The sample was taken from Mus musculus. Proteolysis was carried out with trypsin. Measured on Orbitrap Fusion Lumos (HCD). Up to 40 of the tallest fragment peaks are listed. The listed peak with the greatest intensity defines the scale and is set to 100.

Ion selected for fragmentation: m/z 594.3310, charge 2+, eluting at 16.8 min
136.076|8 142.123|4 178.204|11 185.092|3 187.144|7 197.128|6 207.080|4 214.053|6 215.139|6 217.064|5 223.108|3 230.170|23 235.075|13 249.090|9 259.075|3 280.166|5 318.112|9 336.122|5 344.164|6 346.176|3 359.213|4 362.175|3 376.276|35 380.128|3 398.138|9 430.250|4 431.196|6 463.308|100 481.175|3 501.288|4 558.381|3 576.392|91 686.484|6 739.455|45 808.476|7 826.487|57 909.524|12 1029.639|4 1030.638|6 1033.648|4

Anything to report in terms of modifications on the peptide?
Yes, list oxidation on M3 and a TMT 6/10/11-plex tag on K8.

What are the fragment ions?
y2 at 463.31, y3 at 576.39, y5 at 826.49, y4 at 739.46, y1 at 376.28, cleaved tag at 230.17, M[Oxidation]S internal at 235.08, y6-CH4SO at 909.52, TM[Oxidation]S-H2O internal at 318.11, M[Oxidation]SY internal at 398.14, TM[Oxidation] internal at 249.09, Imm-Y at 136.08, a2 at 187.14, y5-H2O at 808.48, b2 at 215.14, b3-H2O at 344.16, b2-H2O at 197.13, b4-H2O at 431.20, M[Oxidation]S-H2O internal at 217.06, TM[Oxidation]S internal at 336.12, M[Oxidation]S-CO internal at 207.08, M[Oxidation]SY-H2O internal at 380.13, b3 at 362.18, y3-H2O at 558.38

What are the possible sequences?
{"LTM[Oxidation]SYLSK[TMT6plex]": "firm"}